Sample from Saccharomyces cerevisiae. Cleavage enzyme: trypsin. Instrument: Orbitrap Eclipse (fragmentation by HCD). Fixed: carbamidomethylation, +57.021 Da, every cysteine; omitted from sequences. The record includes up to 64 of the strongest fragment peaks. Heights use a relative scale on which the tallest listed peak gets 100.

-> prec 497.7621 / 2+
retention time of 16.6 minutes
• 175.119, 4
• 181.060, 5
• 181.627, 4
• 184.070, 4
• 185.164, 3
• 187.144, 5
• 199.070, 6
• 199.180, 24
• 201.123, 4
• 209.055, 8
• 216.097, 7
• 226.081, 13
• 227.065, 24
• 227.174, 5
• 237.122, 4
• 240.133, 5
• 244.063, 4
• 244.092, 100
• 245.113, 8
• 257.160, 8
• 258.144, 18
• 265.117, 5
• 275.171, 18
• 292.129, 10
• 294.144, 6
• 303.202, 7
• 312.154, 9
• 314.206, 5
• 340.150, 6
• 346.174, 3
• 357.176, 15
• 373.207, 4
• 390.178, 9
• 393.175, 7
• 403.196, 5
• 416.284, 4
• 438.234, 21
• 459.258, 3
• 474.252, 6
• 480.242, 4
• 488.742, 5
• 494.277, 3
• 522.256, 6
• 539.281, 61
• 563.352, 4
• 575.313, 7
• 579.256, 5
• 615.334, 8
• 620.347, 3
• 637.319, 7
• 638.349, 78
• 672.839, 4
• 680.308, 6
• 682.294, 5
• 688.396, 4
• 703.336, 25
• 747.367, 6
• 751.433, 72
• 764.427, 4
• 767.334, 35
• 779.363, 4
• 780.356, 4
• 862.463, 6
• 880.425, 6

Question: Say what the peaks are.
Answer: 275.171 -> y2 +QK | 438.234 -> y3 +Y | 539.281 -> y4 +T | 638.349 -> y5 +V | 751.433 -> y6 +I | 244.092 -> b2 +DQ | 357.176 -> b3 +I | 257.160 -> y2-H2O | 258.144 -> y2-NH3 | 522.256 -> y4-NH3 | 862.463 -> y7-NH3 | 226.081 -> b2-H2O | 227.065 -> b2-NH3 | 340.150 -> b3-NH3 | 216.097 -> a2 | 201.123 -> internal-VT | 237.122 -> internal-TY-CO | 265.117 -> internal-TY | 292.129 -> internal-YQ | 314.206 -> internal-IVT | 393.175 -> internal-TYQ

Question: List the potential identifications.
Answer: DQIVTYQK
Match confidence: high

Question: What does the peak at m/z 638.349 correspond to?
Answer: The annotation at m/z 638.349 is y5, which stands for the last 5 residues (VTYQK), charge 1+.

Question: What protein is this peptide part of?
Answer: Signal peptidase complex subunit 2 (SPC2, Q04969), residues 66 to 73.

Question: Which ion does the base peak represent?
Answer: Identity of m/z 244.092: b2 - the first 2 residues (DQ), charge 1+.

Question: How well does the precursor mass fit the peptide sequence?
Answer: With a calculated m/z of 497.7638, the error comes to -3.5 ppm.